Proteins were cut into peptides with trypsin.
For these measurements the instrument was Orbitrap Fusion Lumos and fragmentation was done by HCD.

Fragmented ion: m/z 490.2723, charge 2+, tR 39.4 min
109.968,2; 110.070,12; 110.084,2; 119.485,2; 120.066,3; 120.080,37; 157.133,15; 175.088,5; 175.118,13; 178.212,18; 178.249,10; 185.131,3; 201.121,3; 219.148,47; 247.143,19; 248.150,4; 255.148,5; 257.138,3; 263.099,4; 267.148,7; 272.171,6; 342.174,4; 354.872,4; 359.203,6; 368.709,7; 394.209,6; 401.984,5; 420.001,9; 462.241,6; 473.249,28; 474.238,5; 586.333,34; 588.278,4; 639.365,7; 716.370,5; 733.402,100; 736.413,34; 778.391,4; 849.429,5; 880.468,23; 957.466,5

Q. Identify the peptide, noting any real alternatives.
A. VFFLNSPR, very strong

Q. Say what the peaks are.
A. y(1) at 175.12 | y(2) at 272.17 | y(3) at 359.20 | y(4) at 473.25 | y(5) at 586.33 | y(6) at 733.40 | y(7) at 880.47 | b(2) at 247.14 | b(3) at 394.21 | y(2)-NH3 at 255.15 | y(3)-NH3 at 342.17 | y(6)-NH3 at 716.37 | a(2) at 219.15 | imm(F) at 120.08

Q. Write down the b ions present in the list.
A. b2 and b3.